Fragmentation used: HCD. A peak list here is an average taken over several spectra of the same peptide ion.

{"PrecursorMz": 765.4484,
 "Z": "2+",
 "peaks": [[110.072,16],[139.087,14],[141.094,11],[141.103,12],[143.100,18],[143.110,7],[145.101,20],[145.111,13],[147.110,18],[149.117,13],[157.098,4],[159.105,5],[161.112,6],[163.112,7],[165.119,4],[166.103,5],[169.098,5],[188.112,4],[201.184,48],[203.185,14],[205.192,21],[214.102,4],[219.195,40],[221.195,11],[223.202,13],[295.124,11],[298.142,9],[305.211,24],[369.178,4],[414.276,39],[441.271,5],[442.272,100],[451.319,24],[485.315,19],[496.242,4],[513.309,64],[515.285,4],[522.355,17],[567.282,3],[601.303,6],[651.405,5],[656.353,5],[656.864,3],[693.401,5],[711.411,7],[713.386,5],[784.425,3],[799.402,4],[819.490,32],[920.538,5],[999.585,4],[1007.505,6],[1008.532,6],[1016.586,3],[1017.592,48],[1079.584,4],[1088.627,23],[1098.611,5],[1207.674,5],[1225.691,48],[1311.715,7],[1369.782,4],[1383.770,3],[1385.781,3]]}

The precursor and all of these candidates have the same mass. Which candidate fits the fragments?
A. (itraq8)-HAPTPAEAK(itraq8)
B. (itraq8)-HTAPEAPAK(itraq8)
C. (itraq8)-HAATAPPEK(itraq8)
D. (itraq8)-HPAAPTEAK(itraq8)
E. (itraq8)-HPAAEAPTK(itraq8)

Answer: A
In terms of matched b and y ions, the counts are 11 for A, 8 for B, 6 for C, 8 for D and 5 for E.

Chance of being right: 0.99
Assigned peaks: 442.272 is b1 | 513.309 is b2 | 1017.592 is y7 | 414.276 is a1 | 819.490 is y5 | 305.211 is whole tag | 451.319 is y1 | 1088.627 is y8 | 485.315 is a2 | 522.355 is y2 | 110.072 is Imm-H | 141.103 is internal-AP-CO | 298.142 is internal-PAE | 711.411 is b4 | 693.401 is b4-H2O | 651.405 is y3 | 920.538 is y6 | 169.098 is internal-AP | 999.585 is y7-H2O | 369.178 is internal-PAEA | 1079.584 is b8 | 496.242 is internal-PTPAE | 567.282 is internal-PTPAEA